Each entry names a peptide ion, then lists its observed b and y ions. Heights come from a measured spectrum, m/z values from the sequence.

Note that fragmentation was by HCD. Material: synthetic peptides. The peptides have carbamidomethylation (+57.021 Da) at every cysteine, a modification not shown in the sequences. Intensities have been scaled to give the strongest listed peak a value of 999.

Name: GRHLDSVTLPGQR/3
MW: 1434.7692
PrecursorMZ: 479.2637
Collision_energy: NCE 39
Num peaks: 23
175.1190 276 y1
176.0980 20 b3(2+)
214.1299 78 b2
229.1295 205 y4(2+)
232.6400 10 b4(2+)
285.6715 23 y5(2+)
290.1535 254 b5(2+)
303.1775 44 y2
333.6695 218 b6(2+)
351.1888 161 b3
360.1990 266 y3
383.2037 38 b7(2+)
433.7276 30 b8(2+)
457.2518 999 y4
464.2728 53 b4
570.3358 137 y5
579.2997 266 b5
666.3318 201 b6
671.3835 245 y6
765.4002 74 b7
770.4519 13 y7
857.4839 21 y8
866.4479 44 b8

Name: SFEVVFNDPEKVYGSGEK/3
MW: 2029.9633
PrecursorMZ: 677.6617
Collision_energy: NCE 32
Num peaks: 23
147.1128 140 y1
235.1077 977 b2
276.1554 18 y2
333.1768 74 y3
364.1503 686 b3
420.2089 67 y4
463.2187 193 b4
477.2303 243 y5
547.2798 382 y10(2+)
604.7933 124 y11(2+)
640.2937 295 y6
661.8148 269 y12(2+)
735.3490 999 y13(2+)
739.3621 195 y7
784.8832 899 y14(2+)
834.4174 492 y15(2+)
867.4570 91 y8
898.9387 440 y16(2+)
996.4996 29 y9
1093.5524 544 y10
1208.5793 130 y11
1322.6223 79 y12
1469.6907 31 y13

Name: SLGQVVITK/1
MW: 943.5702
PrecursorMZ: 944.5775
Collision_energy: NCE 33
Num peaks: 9
147.1128 107 y1
201.1234 395 b2
248.1605 581 y2
361.2445 406 y3
386.2034 833 b4
460.3130 692 y4
485.2718 999 b5
559.3813 288 y5
584.3402 529 b6

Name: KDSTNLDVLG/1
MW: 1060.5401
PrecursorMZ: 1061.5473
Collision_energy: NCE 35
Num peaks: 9
189.1234 15 y2
244.1292 277 b2
331.1612 81 b3
432.2089 90 b4
546.2518 182 b5
659.3359 462 b6
774.3629 999 b7
873.4312 481 b8
986.5153 206 b9

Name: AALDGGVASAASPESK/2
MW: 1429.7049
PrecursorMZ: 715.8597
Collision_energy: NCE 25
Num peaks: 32
143.0815 84 b2
147.1128 19 y1
234.1448 67 y2
256.1656 110 b3
363.1874 6 y3
371.1925 173 b4
424.2114 9 y9(2+)
428.2140 39 b5
460.2402 398 y4
485.2354 83 b6
530.7671 5 y12(2+)
547.2722 265 y5
584.3038 273 b7
588.2806 21 y13(2+)
618.3093 190 y6
644.8226 237 y14(2+)
655.3409 134 b8
680.3412 39 y15(2+)
689.3464 225 y7
742.3730 68 b9
776.3785 480 y8
813.4101 59 b10
847.4156 999 y9
884.4472 71 b11
946.4840 163 y10
971.4792 97 b12
1003.5055 170 y11
1060.5270 347 y12
1175.5538 348 y13
1197.5746 17 b14
1284.6067 6 b15
1288.6379 46 y14

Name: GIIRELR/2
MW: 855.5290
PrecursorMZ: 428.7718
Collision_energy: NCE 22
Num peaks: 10
171.1128 60 b2
175.1190 166 y1
284.1969 15 b3
285.1739 32 b5(2+)
288.2030 999 y2
343.7190 18 y5(2+)
417.2456 39 y3
440.2980 32 b4
569.3406 819 b5
682.4246 125 b6

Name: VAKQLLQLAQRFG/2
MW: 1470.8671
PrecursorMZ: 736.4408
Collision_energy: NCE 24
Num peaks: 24
171.1128 60 b2
299.2078 217 b3
379.2088 330 y3
410.2272 30 y7(2+)
427.2664 374 b4
507.2674 382 y4
540.3504 402 b5
578.3045 591 y5
587.3406 53 y10(2+)
625.3906 712 b11(2+)
651.3881 999 y11(2+)
653.4344 400 b6
686.9066 368 y12(2+)
691.3886 480 y6
698.9248 829 b12(2+)
781.4930 210 b7
819.4471 705 y7
894.5771 285 b8
932.5312 651 y8
965.6143 139 b9
1045.6152 571 y9
1093.6729 145 b10
1173.6738 669 y10
1301.7688 38 y11

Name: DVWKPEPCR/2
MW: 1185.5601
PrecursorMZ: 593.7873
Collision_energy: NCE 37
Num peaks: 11
175.1190 69 y1
215.1026 36 b2
329.6525 19 y5(2+)
393.7000 53 y6(2+)
401.1819 17 b3
432.2024 264 y3
486.7396 9 y7(2+)
561.2449 28 y4
658.2977 999 y5
786.3927 137 y6
972.4720 78 y7

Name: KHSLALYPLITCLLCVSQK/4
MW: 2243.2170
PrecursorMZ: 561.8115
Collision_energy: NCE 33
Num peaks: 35
147.1128 115 y1
266.1612 57 b2
269.1608 10 b5(2+)
275.1714 66 y2
311.1549 72 y5(2+)
325.7029 40 b6(2+)
353.1932 7 b3
362.2034 438 y3
367.6969 61 y6(2+)
407.2345 86 b7(2+)
413.2483 11 b11(3+)
455.7609 291 b8(2+)
461.2718 267 y4
466.2773 26 b4
504.2543 10 y8(2+)
512.3029 421 b9(2+)
537.3143 91 b5
568.8450 258 b10(2+)
619.3688 111 b11(2+)
621.3025 999 y5
650.3984 258 b6
657.3583 11 b17(3+)
699.3841 157 b12(2+)
716.3885 64 y12(2+)
734.3865 593 y6
755.9261 54 b13(2+)
812.4682 21 b14(2+)
813.4617 348 b7
847.4706 203 y7
1007.5012 111 y8
1023.5986 201 b9
1108.5490 115 y9
1136.6826 66 b10
1221.6329 47 y10
1237.7303 29 b11

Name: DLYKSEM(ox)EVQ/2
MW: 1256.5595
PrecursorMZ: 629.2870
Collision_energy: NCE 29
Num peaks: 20
147.0764 999 y1
229.1183 247 b2
246.1448 177 y2
375.1874 9 y3
392.1816 60 b3
433.6998 3 y7(2+)
442.1969 58 b7(2+)
506.7182 104 b8(2+)
515.2315 6 y8(2+)
520.2766 23 b4
522.2228 15 y4
556.2524 2 b9(2+)
607.3086 23 b5
736.3512 50 b6
738.2974 12 y6
866.3924 63 y7
883.3866 181 b7
1012.4292 345 b8
1029.4557 83 y8
1111.4976 155 b9

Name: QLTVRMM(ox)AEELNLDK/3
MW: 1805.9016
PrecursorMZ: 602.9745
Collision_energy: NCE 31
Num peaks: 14
147.1128 355 y1
242.1499 135 b2
262.1397 373 y2
375.2238 79 y3
489.2667 209 y4
602.3508 247 y5
683.3287 388 y11(2+)
731.3934 376 y6
732.8629 342 y12(2+)
783.3867 999 y13(2+)
839.9288 183 y14(2+)
860.4360 279 y7
931.4731 268 y8
1078.5085 60 y9

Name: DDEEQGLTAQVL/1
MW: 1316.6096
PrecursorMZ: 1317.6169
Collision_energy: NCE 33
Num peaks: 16
132.1019 103 y1
231.0612 300 b2
231.1703 42 y2
359.2289 112 y3
360.1038 642 b3
430.2660 17 y4
489.1464 635 b4
531.3137 30 y5
617.2050 265 b5
674.2264 999 b6
787.3104 461 b7
829.4778 24 y8
888.3582 281 b8
959.3953 141 b9
1087.4539 62 b10
1186.5222 38 b11